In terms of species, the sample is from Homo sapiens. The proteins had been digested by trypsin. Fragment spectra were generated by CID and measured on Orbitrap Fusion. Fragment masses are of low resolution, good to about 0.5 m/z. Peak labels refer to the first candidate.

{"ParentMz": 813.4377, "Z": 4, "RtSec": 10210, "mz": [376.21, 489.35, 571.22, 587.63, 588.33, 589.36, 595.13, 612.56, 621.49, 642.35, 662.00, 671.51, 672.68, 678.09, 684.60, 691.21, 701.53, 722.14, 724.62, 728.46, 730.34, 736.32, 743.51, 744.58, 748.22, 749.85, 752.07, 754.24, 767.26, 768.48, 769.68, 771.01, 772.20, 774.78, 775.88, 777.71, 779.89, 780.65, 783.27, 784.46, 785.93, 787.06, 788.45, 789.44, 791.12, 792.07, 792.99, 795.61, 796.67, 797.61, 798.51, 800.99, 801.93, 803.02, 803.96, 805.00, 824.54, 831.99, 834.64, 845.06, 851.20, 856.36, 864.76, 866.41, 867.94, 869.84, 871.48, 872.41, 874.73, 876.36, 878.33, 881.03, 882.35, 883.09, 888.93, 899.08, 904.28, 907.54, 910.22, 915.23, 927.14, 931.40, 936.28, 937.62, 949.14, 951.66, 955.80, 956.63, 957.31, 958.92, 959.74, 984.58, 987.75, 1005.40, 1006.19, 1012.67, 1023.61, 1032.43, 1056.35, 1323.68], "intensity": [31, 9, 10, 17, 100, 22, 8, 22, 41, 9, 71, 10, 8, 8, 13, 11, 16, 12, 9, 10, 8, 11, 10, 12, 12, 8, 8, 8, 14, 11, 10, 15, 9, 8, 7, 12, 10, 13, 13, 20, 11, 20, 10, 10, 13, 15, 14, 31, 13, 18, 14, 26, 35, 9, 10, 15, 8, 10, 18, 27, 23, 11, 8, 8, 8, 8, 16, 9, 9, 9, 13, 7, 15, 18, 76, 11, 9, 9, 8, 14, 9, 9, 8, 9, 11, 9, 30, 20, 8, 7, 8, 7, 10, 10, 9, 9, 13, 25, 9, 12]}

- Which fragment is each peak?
    376.21 y1 +K[TMT6plex]
  588.33 y3 +PD
  701.53 y4 +L
  1056.35 y16 2+
  684.60 b4
  1012.67 b8
  621.49 b10 2+ +QT
  728.46 b12 2+ +VD
  785.93 b13 2+ +D
  834.64 b14 2+ +P
  951.66 b16 2+ +YA
  937.62 b7-H2O
  955.80 y14 2+ or b7
  589.36 y3 isotope

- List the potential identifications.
  [TMT6plex]-EILVGDVGQTVDDPYATFVK[Acetyl]MLPDK[TMT6plex] (confidence 99%)

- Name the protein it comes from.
  Cofilin-1 (CFL1, P23528), residues 54 to 78.

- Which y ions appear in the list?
  y1, y3, y4 and y16.